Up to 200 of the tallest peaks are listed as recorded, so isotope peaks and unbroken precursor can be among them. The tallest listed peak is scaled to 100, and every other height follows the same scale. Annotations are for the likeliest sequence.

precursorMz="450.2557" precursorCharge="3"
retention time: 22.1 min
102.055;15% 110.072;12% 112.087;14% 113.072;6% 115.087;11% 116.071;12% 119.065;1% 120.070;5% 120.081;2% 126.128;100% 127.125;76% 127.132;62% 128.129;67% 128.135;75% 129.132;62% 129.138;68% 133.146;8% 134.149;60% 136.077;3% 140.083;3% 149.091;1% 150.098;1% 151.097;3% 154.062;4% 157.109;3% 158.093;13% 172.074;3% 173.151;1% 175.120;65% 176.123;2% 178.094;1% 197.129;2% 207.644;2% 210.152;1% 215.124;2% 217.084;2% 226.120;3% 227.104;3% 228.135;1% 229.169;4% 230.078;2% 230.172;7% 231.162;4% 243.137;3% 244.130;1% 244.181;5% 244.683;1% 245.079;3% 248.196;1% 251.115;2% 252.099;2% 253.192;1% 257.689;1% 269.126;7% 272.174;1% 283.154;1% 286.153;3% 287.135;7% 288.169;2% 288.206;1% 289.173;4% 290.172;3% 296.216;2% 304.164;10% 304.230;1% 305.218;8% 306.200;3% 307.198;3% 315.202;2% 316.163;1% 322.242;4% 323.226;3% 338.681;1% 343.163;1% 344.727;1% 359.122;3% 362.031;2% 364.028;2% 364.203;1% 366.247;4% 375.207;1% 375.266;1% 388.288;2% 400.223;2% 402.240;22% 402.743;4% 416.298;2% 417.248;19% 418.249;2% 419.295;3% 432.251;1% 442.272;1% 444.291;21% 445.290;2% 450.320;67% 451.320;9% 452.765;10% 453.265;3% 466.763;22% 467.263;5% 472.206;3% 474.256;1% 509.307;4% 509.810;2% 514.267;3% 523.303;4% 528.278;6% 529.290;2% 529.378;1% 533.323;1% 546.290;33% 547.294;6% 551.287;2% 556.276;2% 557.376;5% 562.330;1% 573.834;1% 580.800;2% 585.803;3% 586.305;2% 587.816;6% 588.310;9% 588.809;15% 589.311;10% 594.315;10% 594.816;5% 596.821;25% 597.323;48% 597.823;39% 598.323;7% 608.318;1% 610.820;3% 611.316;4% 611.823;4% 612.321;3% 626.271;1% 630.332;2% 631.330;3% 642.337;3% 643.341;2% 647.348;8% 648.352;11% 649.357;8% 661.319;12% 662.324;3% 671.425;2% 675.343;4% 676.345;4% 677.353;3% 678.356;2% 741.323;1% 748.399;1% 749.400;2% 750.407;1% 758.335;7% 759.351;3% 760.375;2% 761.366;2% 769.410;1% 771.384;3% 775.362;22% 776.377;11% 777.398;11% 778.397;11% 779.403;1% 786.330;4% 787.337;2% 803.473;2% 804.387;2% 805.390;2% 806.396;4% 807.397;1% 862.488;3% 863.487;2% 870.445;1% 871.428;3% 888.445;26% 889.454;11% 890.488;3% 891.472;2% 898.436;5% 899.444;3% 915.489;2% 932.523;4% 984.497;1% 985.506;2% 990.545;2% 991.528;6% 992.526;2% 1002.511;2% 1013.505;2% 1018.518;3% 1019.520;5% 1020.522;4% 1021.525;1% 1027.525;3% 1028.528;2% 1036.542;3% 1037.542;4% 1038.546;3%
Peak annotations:
y1: 175.120
y2: 304.164
y3: 417.248
y4: 546.290
y5: 661.319
y6: 775.362
y7: 888.445
b1²⁺: 231.162
b3²⁺: 344.727
b4: 803.473
b4²⁺: 402.240
b5: 932.523
b5²⁺: 466.763
b6²⁺: 523.303
y1-H2O: 157.109
y1-NH3: 158.093
y2-H2O: 286.153
y2-NH3: 287.135
y3-NH3: 400.223
y4-H2O: 528.278
y6-NH3: 758.335
y7-H2O: 870.445
y7-NH3: 871.428
b2-NH3: 557.376
b3-NH3: 671.425
b5-NH3: 915.489
IND internal: 343.163
NDE internal: 359.122
INDE internal: 472.206
E immonium: 102.055
R-NH3 immonium: 112.087
cleaved tag: 305.218
tag reporter: 126.128
tag reporter: 127.125
tag reporter: 127.132
tag reporter: 128.129
tag reporter: 128.135
tag reporter: 129.132
tag reporter: 129.138
tag reporter: 133.146
tag reporter: 134.149
y1 M+1: 176.123
b4²⁺ M+1: 402.743
y3 M+1: 418.249
b5²⁺ M+1: 467.263
y4 M+1: 547.294
y5 M+1: 662.324
y7 M+1: 889.454
Potential peptides:
1. (+304.21)-RINDEIER [99%]
Modifications: a TMTpro tag on the N-terminus
Calculated mass: 1347.7431 Da
Mass error: +1.6 ppm
Explained intensity: 58%
Bond coverage: 7 of 7
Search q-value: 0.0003
Source protein: Guanine nucleotide-binding protein G(q) subunit alpha (Gnaq, P21279)
Protein positions: 20-27

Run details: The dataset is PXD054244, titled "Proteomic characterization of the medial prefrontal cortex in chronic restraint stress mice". The sample derives from Mus musculus. The sample: material: medial prefrontal cortex. Proteolytic enzyme: trypsin. Note that the instrument was Orbitrap Fusion Lumos.